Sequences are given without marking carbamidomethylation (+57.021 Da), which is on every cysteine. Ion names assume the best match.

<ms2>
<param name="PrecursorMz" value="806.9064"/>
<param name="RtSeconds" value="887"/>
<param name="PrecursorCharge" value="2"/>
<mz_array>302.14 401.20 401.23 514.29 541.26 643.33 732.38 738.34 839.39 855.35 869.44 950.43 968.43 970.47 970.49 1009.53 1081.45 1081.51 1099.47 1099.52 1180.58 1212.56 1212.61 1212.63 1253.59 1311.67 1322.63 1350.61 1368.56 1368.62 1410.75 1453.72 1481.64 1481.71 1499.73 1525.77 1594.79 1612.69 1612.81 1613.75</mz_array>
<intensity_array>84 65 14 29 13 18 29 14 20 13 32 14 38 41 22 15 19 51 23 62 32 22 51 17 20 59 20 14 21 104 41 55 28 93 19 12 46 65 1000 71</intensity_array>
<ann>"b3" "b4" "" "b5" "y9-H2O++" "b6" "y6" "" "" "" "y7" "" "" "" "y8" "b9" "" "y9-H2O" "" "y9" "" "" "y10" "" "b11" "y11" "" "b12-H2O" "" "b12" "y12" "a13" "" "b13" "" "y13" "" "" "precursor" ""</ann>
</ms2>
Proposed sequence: SDVVIETHKEDDLI
How sure: almost certain
Chemical formula: C69H113N17O27 | Intensity explained: 78% | Protein: Ferredoxin-1, chloroplastic (ADI1, Q0J8M2) | Species: Oryza sativa | Observed mass: 1611.798 Da | Order not shown by the fragments: E10-D11

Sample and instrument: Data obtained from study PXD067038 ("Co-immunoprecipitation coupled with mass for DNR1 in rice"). Taxonomy: Oryza sativa. The study seeks protein interactors of DNR1, a rice factor regulating nitrogen use efficiency. DNR1-Flag was immunoprecipitated from transgenic rice lines and co-purified proteins were identified by mass spectrometry. Recorded for this sample: strain: Zhonghua 11; genotype: pAct::DNR1-Flag transgenic; treatment: anti-Flag co-immunoprecipitation of DNR1-Flag; extract: anti-Flag immunoprecipitate, gel band. Proteins were digested with trypsin. The instrument was autoflex, and the fragmentation method was CID.